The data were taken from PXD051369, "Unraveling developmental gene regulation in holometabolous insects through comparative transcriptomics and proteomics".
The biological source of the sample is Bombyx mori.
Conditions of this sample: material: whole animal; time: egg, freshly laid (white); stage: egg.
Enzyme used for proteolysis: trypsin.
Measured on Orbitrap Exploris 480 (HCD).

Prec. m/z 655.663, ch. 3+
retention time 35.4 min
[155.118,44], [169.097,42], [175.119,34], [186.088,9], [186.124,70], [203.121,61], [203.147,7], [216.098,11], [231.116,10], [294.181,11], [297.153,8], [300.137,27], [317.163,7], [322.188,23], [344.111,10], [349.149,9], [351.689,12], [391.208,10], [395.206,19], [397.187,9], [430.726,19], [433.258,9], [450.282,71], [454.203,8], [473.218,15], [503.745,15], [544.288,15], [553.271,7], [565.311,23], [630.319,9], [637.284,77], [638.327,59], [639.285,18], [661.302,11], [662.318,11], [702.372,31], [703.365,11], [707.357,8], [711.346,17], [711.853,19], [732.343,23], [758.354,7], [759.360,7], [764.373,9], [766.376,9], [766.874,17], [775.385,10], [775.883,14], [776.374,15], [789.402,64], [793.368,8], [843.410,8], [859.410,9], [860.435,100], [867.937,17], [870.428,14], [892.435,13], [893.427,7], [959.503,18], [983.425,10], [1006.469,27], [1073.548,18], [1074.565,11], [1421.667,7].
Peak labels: 450.282 y3 | 565.311 y4 | 702.372 y5 | 351.689 y5^2 | 789.402 y6 | 395.206 y6^2 | 860.435 y7 | 430.726 y7^2 | 959.503 y8 | 1073.548 y9 | 1421.667 y12 | 711.346 y12^2 | 775.385 y13^2 | 867.937 y14^2 | 231.116 b2 | 544.288 b4 | 707.357 b5 | 764.373 b6 | 892.435 b7 | 1006.469 b8 | 503.745 b8^2 | 553.271 b9^2 | 758.354 b13^2 | 433.258 y3-NH3 | 843.410 y7-NH3 | 766.376 y13-H2O^2 | 766.874 y13-NH3^2 | 859.410 y14-NH3^2 | 203.121 a2 | 186.088 int. GQ | 317.163 int. MK[Carbamidomethyl] | 349.149 int. QYG | 711.853 y12^2 isotope | 775.883 y13^2 isotope
Top candidate: VMK[Carbamidomethyl]QYGQNVASHDFRK
P(correct): 90%
Competing matches: nothing close
PTMs: carbamidomethylation on K3
Calculated monoisotopic mass: 1963.9687 Da
From protein: Egg-specific protein (693022, Q17219)
Stretches of unproven order: V1-M2, F14-K16